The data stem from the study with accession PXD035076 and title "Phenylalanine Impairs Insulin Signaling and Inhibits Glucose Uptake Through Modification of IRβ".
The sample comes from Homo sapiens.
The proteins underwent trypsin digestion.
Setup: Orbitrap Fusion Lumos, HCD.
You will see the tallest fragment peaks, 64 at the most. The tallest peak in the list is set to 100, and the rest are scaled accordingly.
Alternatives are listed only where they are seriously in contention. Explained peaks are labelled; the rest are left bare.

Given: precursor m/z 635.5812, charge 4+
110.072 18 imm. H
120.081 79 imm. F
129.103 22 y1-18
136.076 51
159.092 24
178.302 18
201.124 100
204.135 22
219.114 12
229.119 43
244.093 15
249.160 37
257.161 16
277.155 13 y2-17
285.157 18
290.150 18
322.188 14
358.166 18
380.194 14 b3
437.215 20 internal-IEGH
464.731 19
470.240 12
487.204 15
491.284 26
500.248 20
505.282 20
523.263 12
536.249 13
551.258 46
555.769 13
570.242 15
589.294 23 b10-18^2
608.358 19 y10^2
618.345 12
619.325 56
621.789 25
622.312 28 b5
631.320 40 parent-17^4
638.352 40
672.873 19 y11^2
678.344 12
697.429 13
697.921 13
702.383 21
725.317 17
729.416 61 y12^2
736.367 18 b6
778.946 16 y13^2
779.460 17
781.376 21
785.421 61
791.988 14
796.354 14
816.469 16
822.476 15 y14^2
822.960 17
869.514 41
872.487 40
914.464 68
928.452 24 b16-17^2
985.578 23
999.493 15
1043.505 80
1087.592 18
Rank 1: LHELENC(+57.02)SVIEGHLQILLM(+15.99)FK
ID confidence: high, 90%
Competing matches: none in contention
Protein: Insulin receptor (INSR, P06213) | Residues: 47-67 | Species: Homo sapiens | Precursor neutral mass: 2538.296 Da | Residues whose order the peaks leave open: L1-E3, L4-E5, G12-K21